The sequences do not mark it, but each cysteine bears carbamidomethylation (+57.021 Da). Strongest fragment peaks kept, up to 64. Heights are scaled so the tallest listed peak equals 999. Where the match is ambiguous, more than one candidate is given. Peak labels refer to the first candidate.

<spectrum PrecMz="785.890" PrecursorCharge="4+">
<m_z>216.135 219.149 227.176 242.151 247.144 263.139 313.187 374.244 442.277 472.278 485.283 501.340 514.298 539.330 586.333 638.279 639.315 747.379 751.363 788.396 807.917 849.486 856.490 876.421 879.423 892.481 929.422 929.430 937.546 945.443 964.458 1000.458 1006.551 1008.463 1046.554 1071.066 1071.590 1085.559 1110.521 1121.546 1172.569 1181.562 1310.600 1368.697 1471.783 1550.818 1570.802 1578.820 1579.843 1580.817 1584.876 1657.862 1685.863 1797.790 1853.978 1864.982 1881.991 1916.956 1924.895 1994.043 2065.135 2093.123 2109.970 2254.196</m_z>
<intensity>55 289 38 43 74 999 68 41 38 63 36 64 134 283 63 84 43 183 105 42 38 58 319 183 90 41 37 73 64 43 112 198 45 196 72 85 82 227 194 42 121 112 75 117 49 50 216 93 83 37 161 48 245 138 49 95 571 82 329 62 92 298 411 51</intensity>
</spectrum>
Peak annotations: y5 at 501.340; y9 at 937.546; y9+++ at 313.187; y13 at 1471.783; y14 at 1584.876; y15++ at 849.486; y18++ at 1006.551; y19++ at 1071.066; y20 at 2254.196
Best candidate: NVNNDNDTLEEGQILENYKHAIDAGILK 90%
Molecular formula: C134H214N38O49 | Share of listed intensity explained: 8% | Bond coverage: 8 of 27 | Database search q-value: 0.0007 | From protein: Glutamate synthase [NADH] (GLT1, Q12680) | Residues: 755-782 | Protein's organism: Saccharomyces cerevisiae | Measured neutral mass: 3139.531 Da | Order not shown by the fragments: N1-T8, E11-Q13, E16-K19, H20-D23, A24-K28

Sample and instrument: The study covers Chlamydomonas reinhardtii and Saccharomyces cerevisiae. Conditions of this sample: material: cell lysate; medium: full medium with 2% glucose; extract: GFP-Trap co-immunoprecipitation, on-bead tryptic digest. The peptides result from digestion with trypsin. Instrument | Q Exactive HF. Where isotope peaks gave a fragment's charge, it was converted to its singly charged m/z.